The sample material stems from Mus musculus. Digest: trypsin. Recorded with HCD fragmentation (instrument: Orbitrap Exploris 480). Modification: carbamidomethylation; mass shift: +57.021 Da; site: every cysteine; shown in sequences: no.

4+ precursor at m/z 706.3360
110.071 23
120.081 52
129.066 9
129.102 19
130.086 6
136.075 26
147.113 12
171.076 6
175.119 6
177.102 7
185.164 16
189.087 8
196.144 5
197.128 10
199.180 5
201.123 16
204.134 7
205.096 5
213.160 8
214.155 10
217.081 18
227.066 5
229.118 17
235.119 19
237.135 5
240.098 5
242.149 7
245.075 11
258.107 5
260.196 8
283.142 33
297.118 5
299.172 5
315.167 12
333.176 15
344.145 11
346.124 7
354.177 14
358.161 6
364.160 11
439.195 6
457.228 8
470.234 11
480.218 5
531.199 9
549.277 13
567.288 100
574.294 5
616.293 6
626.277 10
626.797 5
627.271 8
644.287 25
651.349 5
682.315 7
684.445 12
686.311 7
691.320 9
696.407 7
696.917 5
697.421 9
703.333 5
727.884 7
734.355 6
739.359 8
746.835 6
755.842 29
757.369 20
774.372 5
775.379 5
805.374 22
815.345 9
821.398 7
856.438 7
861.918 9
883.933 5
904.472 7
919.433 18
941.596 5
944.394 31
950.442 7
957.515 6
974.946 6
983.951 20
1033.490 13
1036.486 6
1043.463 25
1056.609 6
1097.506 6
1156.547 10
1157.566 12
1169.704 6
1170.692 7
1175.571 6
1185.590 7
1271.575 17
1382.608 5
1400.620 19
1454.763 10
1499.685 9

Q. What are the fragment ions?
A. 147.113 -> y1 +K, 204.134 -> y2 +G, 333.176 -> y3 +E, 470.234 -> y4 +H, 567.288 -> y5 +P, 682.315 -> y6 +D, 626.797 -> y11^2, 691.320 -> y12^2 +E, 755.842 -> y13^2 +E, 805.374 -> y14^2 +V, 861.918 -> y15^2 +L, 919.433 -> y16^2 +D, 983.951 -> y17^2 +E, 1033.490 -> y18^2 +V, 217.081 -> b2 +TD, 346.124 -> b3 +E, 531.199 -> b5 +QG, 644.287 -> b6 +L, 757.369 -> b7 +I, 856.438 -> b8 +V, 129.102 -> y1-H2O, 130.086 -> y1-NH3, 315.167 -> y3-H2O, 549.277 -> y5-H2O, 746.835 -> y13-H2O^2, 974.946 -> y17-H2O^2, 626.277 -> b6-H2O, 739.359 -> b7-H2O, 189.087 -> a2, 616.293 -> a6, 299.172 -> int(QGL), 344.145 -> int(VED), 358.161 -> int(EDL), 364.160 -> int(PHE), 457.228 -> int(IVED), 110.071 -> imm(H)

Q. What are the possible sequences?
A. TDEQGLIVEDLVEEVGREEDPHEGK (confidence 0.99)

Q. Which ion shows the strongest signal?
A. The annotation at m/z 567.288 is y5, which stands for the last 5 residues (PHEGK), charge 1+.

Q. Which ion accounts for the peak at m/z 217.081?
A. The ion b2 gives the peak at m/z 217.081; it corresponds to the first 2 residues (TD), charge 1+.